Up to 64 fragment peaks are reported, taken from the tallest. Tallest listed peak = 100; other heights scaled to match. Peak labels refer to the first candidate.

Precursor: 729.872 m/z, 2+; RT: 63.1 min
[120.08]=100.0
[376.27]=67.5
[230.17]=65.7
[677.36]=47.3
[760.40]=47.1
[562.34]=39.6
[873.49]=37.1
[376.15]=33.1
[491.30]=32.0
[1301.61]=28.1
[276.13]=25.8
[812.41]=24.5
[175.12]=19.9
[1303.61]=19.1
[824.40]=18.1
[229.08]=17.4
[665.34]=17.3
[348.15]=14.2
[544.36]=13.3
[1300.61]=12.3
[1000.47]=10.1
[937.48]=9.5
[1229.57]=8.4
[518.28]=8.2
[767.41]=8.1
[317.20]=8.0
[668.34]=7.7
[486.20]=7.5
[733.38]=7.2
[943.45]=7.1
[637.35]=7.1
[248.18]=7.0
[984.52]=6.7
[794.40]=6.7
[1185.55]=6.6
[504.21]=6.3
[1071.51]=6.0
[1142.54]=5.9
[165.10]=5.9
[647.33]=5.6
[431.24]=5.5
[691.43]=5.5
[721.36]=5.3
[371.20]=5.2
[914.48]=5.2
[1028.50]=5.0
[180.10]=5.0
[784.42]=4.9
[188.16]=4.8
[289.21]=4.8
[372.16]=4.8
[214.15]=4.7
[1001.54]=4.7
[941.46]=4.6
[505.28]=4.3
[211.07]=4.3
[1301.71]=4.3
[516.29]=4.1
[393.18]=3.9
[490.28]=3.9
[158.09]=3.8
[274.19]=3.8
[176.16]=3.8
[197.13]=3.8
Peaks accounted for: F immonium (120.08), y1-NH3 (158.09), y1 (175.12), cleaved tag (230.17), y2 (274.19), a1 (289.21), b1 (317.20), y3-NH3 (371.20), b2 (431.24), a3 (490.28), y5 (516.29), b3 (518.28), a4 (637.35), y6 (647.33), b4 (665.34), precursor-NH3++ (721.36), a5 (784.42), y7 (794.40), b5 (812.41), y8 (941.46), b6 (943.45), b7 (1000.47), y9 (1028.50), b8 (1071.51), y10 (1142.54), b9 (1185.55)
Possible identities:
#1 [+229.1629]-SNSFFMGANVR | very strong, 99%
Mods: a TMT 6/10/11-plex tag on the N-terminus; Molecular formula: C61[13C]4H100N17[15N]O18S; Theoretical neutral mass: 1457.7288 Da; Matched intensity: 37%; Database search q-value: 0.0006; Protein match: GM14349p (anon-WO0153538.36, Q9VAC1); Taxon: Drosophila melanogaster; Neutral mass: 1457.729 Da

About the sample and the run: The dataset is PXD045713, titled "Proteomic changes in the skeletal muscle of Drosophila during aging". The sample derives from Drosophila melanogaster. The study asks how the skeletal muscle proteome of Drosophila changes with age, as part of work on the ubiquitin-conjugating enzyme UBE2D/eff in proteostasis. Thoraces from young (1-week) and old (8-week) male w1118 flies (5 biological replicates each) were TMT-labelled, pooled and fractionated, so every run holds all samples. Experimental condition: run type: fraction series; strain: w1118; material: thorax (skeletal muscle), male; mixed conditions: age 1 week and 8 weeks; fraction: 3. Digestion: trypsin. Fragment spectra were generated by HCD and measured on Orbitrap Fusion.